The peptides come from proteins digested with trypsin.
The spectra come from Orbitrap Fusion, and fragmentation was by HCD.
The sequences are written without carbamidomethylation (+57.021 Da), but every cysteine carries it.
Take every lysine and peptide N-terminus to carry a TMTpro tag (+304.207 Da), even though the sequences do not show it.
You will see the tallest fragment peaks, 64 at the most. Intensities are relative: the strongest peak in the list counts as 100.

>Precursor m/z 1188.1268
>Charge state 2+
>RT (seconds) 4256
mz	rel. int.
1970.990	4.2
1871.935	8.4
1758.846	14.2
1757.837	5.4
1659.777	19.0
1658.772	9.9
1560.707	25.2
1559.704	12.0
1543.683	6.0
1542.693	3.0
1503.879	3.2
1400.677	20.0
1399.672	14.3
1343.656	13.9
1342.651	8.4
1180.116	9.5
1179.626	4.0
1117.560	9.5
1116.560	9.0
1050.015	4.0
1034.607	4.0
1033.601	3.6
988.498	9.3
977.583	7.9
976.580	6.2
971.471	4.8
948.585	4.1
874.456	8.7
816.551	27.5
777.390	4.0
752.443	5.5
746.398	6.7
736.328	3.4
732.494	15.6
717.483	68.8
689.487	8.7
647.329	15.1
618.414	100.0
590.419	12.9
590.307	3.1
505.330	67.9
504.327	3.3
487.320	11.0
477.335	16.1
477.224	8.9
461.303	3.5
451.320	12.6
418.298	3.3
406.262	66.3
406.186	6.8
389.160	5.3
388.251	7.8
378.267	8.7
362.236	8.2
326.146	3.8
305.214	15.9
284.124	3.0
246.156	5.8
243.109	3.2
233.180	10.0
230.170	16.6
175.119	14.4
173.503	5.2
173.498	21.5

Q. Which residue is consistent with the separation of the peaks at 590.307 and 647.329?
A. A residue mass of 57.021, that of glycine (G), matches the observed gap of 57.022.

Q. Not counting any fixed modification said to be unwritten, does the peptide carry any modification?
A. Modifications to report: none.

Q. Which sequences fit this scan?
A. TVLVVCGPEQNGAVGLACAR
Confidence: very strong

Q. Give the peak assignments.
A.
* 175.119 = y1+
* 246.156 = y2+
* 406.186 = y3+
* 477.224 = y4+
* 590.307 = y5+
* 647.329 = y6+
* 746.398 = y7+
* 874.456 = y9+
* 988.498 = y10+
* 1116.560 = y11+
* 1342.651 = y13+
* 1399.672 = y14+
* 1559.704 = y15+
* 1658.772 = y16+
* 1757.837 = y17+
* 406.262 = b1+
* 505.330 = b2+
* 618.414 = b3+
* 717.483 = b4+
* 816.551 = b5+
* 976.580 = b6+
* 1033.601 = b7+
* 389.160 = y3-NH3+
* 971.471 = y10-NH3+
* 487.320 = b2-H2O+
* 378.267 = a1+
* 477.335 = a2+
* 590.419 = a3+
* 689.487 = a4+
* 948.585 = a6+
* 243.109 = int(QN)
* 284.124 = int(GPE)
* 305.214 = intact tag
* 1034.607 = b7+ M+1
* 1117.560 = y11+ M+1
* 1400.677 = y14+ M+1
* 1659.777 = y16+ M+1

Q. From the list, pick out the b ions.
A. b1, b2, b3, b4, b5, b6 and b7.

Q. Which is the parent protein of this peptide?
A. NADH dehydrogenase [ubiquinone] 1 alpha subcomplex subunit 13 (Yjefn3, A0ABK0LD16), residues 191 to 210.

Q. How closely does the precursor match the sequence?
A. A theoretical m/z of 1188.1284 puts the error at -1.3 ppm.